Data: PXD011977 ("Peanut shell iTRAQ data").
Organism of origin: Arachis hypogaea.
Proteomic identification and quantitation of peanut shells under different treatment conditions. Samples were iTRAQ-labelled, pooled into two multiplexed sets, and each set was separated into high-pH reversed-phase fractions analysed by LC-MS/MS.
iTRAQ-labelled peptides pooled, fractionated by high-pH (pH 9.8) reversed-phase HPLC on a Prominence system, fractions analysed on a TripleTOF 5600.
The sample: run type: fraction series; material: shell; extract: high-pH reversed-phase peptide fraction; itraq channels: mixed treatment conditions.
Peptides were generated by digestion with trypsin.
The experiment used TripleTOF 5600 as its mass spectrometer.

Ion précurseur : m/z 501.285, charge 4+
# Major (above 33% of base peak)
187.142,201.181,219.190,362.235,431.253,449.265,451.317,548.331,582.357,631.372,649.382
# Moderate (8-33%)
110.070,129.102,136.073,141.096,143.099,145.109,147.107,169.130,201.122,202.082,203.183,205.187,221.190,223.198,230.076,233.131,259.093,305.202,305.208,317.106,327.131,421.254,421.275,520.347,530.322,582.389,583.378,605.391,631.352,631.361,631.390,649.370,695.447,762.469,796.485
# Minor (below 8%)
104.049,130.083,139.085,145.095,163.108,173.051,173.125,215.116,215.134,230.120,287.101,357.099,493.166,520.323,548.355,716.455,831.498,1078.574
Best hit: (+304.21)-GSVTISNDGATIMK(+304.21)
Confidence: 99%
Formula: C71[13C]14H148N22[15N]2O28S
Backbone bonds with an ion: 10 of 13
Neutral mass: 2001.111 Da
Order not shown by the fragments: S6-D8, G9-A10
Annotation: {"201.122": "internal-VT", "202.082": "internal-SN", "230.076": "internal-ND", "287.101": "internal-NDG", "317.106": "internal-SND", "362.235": "b1", "421.275": "a2", "431.253": "b2-H2O", "449.265": "b2", "451.317": "y1", "520.347": "a3", "530.322": "b3-H2O", "548.331": "b3", "582.357": "y2", "631.372": "b4-H2O", "649.382": "b4", "695.447": "y3", "762.469": "b5", "796.485": "y4", "831.498": "b6-H2O", "1078.574": "b8"}